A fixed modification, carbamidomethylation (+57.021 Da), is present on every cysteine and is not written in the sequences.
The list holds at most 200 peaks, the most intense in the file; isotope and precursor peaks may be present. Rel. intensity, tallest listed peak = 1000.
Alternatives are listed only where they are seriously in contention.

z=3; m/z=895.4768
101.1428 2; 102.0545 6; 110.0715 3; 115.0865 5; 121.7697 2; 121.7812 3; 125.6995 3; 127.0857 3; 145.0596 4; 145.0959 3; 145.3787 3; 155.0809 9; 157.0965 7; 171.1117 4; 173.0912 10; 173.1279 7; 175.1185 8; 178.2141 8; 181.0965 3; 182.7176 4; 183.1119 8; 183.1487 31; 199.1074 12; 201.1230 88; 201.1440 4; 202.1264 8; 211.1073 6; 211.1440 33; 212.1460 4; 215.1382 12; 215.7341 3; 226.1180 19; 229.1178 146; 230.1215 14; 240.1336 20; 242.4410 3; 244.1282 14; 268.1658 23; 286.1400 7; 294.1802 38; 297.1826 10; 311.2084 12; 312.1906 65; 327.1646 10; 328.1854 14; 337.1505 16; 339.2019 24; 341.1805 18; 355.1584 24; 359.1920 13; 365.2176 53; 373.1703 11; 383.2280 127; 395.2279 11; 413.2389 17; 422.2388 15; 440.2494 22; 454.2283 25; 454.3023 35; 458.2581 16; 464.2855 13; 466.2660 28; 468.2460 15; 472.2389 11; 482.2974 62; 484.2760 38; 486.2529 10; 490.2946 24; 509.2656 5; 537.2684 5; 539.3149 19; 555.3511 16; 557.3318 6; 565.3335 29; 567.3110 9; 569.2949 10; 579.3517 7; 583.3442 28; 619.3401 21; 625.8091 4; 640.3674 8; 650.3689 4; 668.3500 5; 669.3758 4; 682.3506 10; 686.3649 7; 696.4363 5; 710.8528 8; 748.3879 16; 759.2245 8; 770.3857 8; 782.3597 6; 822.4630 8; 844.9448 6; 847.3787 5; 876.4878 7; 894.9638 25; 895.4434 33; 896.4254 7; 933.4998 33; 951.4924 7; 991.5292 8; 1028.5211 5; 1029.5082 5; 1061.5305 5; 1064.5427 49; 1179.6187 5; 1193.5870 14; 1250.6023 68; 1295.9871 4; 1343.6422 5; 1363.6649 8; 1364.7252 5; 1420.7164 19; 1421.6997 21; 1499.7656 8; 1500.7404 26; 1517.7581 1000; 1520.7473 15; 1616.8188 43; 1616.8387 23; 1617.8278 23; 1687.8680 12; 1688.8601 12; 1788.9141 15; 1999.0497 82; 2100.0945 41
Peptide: VEVGSITPLTAVPGLGEMGKEETLTR (0.99)
PTMs: none
Mass error: -0.6 ppm
Matched intensity: 74%
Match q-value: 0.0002
Neutral mass: 2683.409 Da
Order not fixed by the main ion series: V1-E2, G4-S5, T23-T25
Marked peaks: 175.1185 is y1, 490.2946 is y4, 619.3401 is y5, 748.3879 is y6, 876.4878 is y7, 933.4998 is y8, 1064.5427 is y9, 1193.5870 is y10, 1250.6023 is y11, 625.8091 is y11^2+, 682.3506 is y12^2+, 1420.7164 is y13, 710.8528 is y13^2+, 1517.7581 is y14, 1616.8387 is y15, 1687.8680 is y16, 1788.9141 is y17, 951.4924 is y18^2+, 1999.0497 is y19, 2100.0945 is y20, 229.1178 is b2, 328.1854 is b3, 472.2389 is b5, 686.3649 is b7, 1499.7656 is y14-H2O, 1500.7404 is y14-NH3, 211.1073 is b2-H2O, 454.2283 is b5-H2O, 567.3110 is b6-H2O, 201.1230 is a2, 127.0857 is internal PG-CO, 145.0596 is internal GS, 145.0959 is internal TA-CO, 155.0809 is internal PG, 157.0965 is internal VG, 171.1117 is internal AV, 173.0912 is internal TA, 181.0965 is internal TP-H2O, 183.1487 is internal PL-CO, 199.1074 is internal TP, 211.1440 is internal PL, 215.1382 is internal IT, 226.1180 is internal VGS-H2O, 244.1282 is internal VGS, 268.1658 is internal AVP, 286.1400 is internal EVG, 294.1802 is internal ITP-H2O, 312.1906 is internal ITP, 359.1920 is internal GSIT, 373.1703 is internal EVGS, 383.2280 is internal PLTA, 413.2389 is internal TPLT, 482.2974 is internal PLTAV, 579.3517 is internal PLTAVP, 102.0545 is imm E, 202.1264 is a2 isotope, 212.1460 is internal PL isotope, 230.1215 is b2 isotope, 1688.8601 is y16 isotope

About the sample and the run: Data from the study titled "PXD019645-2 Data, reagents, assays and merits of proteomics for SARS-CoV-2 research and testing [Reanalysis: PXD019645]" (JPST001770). Protease used: trypsin. The mass spectrometer used for acquisition was Orbitrap Fusion Lumos.